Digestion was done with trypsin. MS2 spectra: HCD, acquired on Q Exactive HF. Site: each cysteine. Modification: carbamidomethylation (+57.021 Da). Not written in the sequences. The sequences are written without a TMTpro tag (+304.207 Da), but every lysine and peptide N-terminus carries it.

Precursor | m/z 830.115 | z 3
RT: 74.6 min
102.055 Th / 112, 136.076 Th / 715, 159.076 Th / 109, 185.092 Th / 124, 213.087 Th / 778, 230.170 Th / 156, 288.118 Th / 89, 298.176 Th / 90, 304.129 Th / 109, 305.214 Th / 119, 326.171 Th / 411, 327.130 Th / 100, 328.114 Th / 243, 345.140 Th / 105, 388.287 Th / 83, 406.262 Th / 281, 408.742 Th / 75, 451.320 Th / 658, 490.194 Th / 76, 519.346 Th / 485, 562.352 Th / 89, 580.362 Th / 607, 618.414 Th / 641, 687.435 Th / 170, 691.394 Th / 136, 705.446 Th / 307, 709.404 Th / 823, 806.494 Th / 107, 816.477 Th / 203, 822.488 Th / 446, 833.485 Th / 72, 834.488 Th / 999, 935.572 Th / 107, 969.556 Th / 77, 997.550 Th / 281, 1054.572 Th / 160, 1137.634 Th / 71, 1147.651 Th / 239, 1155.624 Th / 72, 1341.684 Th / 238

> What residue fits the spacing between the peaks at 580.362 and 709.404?
A difference of 129.042 is observed; it matches glutamate (E), residue mass 129.043.

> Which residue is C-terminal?
Lysine, K.

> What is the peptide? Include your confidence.
1. TIVSEYGTADPDLLEEK [99%]

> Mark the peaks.
- imm E, 102.055
- imm Y, 136.076
- internal-GT, 159.076
- internal-DP-CO, 185.092
- internal-DP, 213.087
- internal-TAD, 288.118
- whole tag, 305.214
- internal-PDL, 326.171
- internal-DPD, 328.114
- internal-GTAD, 345.140
- b1, 406.262
- y1, 451.320
- b2, 519.346
- y2-H2O, 562.352
- y2, 580.362
- b3, 618.414
- b4-H2O, 687.435
- y3-H2O, 691.394
- b4, 705.446
- y3, 709.404
- a5, 806.494
- b5-H2O, 816.477
- y4, 822.488
- b5, 834.488
- y5, 935.572
- a6, 969.556
- b6, 997.550
- b7, 1054.572
- y7, 1147.651
- b8, 1155.624
- b10, 1341.684